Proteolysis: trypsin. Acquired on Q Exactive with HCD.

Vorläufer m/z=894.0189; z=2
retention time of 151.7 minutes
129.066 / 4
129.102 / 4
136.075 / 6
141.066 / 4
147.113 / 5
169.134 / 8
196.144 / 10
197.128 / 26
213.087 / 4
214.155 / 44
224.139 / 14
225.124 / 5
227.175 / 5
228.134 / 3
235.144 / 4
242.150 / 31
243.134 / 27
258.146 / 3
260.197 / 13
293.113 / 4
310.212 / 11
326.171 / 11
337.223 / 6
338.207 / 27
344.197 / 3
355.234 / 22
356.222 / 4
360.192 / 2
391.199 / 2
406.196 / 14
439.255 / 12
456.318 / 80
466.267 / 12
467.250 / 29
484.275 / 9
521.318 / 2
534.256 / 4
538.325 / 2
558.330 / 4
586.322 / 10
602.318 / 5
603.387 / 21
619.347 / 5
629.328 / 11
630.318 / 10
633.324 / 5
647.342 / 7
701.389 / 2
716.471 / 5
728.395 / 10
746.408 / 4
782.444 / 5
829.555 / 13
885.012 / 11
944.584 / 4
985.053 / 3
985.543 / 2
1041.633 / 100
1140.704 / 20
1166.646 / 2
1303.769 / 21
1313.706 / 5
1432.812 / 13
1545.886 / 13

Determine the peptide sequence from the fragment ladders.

The 2+ precursor at m/z 894.0189 corresponds to a neutral mass of 1786.023 Da.

y-ion series, C-terminus onward, starting at 19.018 (water plus a proton):
y1 147.113: +128.095 = K
y2 260.197: +113.084 = L/I
y4 456.318: +196.121 = a gap that fits P + V (order open)
y5 603.387: +147.069 = F
y6 716.471: +113.084 = L/I
y7 829.555: +113.084 = L/I
y8 944.584: +115.029 = D
y9 1041.633: +97.049 = P
y10 1140.704: +99.071 = V
y11 1303.769: +163.065 = Y
y12 1432.812: +129.043 = E
y13 1545.886: +113.074 = L/I
Mass difference, last y ion to MH+: 241.14 = a gap that fits L/I + Q (order open)

Take a proton (1.007) as the start and read the b series from the N-terminus:
b2 242.150: +241.143 = a gap that fits L/I + Q (order open)
b3 355.234: +113.084 = L/I
b4 484.275: +129.041 = E
b5 647.342: +163.067 = Y
b6 746.408: +99.066 = V

These singly charged ions give only part of the sequence: <241.143>LEYVPDLLF<196.121>LK. L stands for leucine or isoleucine, which have the same mass.

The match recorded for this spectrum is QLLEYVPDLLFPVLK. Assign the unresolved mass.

241.143 = QL (calculated 241.143)
196.121 = PV (calculated 196.121)
The whole peptide comes to 1786.028 Da, against 1786.023 measured.

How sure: 99%
Peaks accounted for: 129.10 is y(1)-H2O, 136.08 is Y immonium, 147.11 is y(1), 169.13 is internal VP-CO, 197.13 is internal VP, 213.09 is internal PD, 214.16 is a(2), 224.14 is b(2)-H2O, 225.12 is b(2)-NH3, 227.18 is internal LL, 242.15 is b(2), 243.13 is internal LE, 260.20 is y(2), 293.11 is internal EY, 310.21 is internal PVL, 326.17 is internal PDL, 337.22 is b(3)-H2O, 338.21 is b(3)-NH3, 344.20 is internal FPV, 355.23 is b(3), 360.19 is internal YVP, 406.20 is internal LEY, 439.26 is internal PDLL, 456.32 is y(4), 466.27 is b(4)-H2O, 467.25 is b(4)-NH3, 484.28 is b(4), 521.32 is y(9)²⁺, 586.32 is internal PDLLF, 603.39 is y(5), 619.35 is a(5), 629.33 is b(5)-H2O, 630.32 is b(5)-NH3, 647.34 is b(5), 716.47 is y(6), 728.40 is b(6)-H2O, 746.41 is b(6), 829.56 is y(7), 885.01 is parent-H2O²⁺, 944.58 is y(8), 1041.63 is y(9), 1140.70 is y(10), 1166.65 is b(10)-H2O, 1303.77 is y(11), 1313.71 is b(11)-H2O, 1432.81 is y(12), 1545.89 is y(13)